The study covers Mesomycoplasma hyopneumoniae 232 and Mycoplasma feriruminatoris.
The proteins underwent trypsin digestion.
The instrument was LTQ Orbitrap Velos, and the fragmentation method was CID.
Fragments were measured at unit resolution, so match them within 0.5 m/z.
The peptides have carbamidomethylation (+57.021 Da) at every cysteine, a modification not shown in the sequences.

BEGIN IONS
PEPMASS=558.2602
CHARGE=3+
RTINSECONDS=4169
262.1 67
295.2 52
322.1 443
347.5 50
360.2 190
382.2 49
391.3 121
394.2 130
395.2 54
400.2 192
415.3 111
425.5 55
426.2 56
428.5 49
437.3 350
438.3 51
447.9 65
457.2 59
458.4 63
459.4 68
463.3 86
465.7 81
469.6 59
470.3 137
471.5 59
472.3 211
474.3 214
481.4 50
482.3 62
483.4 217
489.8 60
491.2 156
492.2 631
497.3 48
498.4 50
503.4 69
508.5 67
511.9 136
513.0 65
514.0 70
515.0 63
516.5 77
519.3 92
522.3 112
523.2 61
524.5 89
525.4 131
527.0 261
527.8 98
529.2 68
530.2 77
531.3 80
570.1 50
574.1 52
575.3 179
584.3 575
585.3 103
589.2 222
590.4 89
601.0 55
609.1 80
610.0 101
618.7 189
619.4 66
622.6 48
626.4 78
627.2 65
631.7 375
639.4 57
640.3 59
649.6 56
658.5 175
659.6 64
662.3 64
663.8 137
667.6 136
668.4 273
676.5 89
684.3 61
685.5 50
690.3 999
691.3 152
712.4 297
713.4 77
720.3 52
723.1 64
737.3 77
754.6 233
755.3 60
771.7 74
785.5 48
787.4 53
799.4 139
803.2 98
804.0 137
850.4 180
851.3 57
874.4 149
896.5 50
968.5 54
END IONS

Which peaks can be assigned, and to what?
322.1 y2, 437.3 y3, 584.3 y4, 712.4 y5, 799.4 y6, 400.2 y6++, 492.2 y8++, 575.3 b5, 690.3 b6, 787.4 b7, 394.2 b7++, 874.4 b8, 618.7 b11++, 676.5 b12++, 472.3 b9-H2O++, 438.3 y3 M+1, 585.3 y4 M+1, 691.3 b6 M+1, 713.4 y5 M+1

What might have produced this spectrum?
1. KMDSLDPSSQFDFR (0.99)

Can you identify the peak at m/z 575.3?
Assignment for m/z 575.3: b5, i.e. the first 5 residues (KMDSL), charge 1+.

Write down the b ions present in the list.
b5, b6, b7, b8, b11 and b12.